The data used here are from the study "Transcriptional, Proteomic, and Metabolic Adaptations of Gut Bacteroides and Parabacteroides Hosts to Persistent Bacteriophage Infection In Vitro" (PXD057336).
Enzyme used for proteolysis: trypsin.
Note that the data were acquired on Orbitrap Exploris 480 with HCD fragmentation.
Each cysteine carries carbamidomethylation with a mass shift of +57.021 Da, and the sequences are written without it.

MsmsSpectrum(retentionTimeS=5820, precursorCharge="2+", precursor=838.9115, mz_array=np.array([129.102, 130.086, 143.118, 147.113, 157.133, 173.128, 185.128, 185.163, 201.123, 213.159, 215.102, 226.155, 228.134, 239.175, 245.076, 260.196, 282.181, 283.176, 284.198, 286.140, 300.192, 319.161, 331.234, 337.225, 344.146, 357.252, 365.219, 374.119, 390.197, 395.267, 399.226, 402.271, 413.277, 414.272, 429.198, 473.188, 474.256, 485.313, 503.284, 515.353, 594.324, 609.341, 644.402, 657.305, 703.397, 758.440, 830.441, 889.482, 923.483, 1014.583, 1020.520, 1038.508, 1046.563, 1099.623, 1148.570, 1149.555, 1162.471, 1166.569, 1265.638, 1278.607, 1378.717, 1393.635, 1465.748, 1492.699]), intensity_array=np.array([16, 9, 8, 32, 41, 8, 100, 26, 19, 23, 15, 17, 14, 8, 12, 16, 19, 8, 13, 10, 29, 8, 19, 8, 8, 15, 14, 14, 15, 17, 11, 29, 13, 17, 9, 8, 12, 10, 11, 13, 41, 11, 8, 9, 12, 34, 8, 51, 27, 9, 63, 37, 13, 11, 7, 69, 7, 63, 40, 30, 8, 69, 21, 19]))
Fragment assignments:
185.128 b2
1393.635 y12
1149.555 y10
1020.520 y9
889.482 y8
157.133 a2
758.440 y7
147.113 y1
1278.607 y11
402.271 y4
1492.699 y13
331.234 y3
129.102 y1-18
260.196 y2
215.102 VD internal
374.119 DEE internal
515.353 y5
284.198 b3
245.076 DE internal
399.226 b4
286.140 AVD internal
130.086 y1-17
657.305 b6
344.146 VDE internal
644.402 y6
473.188 VDEE internal
1162.471 b10
Ranked matches:
1) LAVDEEMMNEIAAIK	99%
Modified residues: none
Elemental formula: C71H121N17O25S2
Mass error: -4.6 ppm
Share of listed intensity explained: 53%
Backbone bonds with an ion: 13 of 14
Measured neutral mass: 1675.808 Da
Further peaks fit a co-eluting peptide: VLSLVQDGYSIIAGDK (2+), giving b2 213.159, b3 300.192, y3 319.161, y4 390.197, b4 413.277, y5 503.284, y7 703.397, y9 923.483, y10 1038.508, y11 1166.569, y12 1265.638, y13 1378.717, y14 1465.748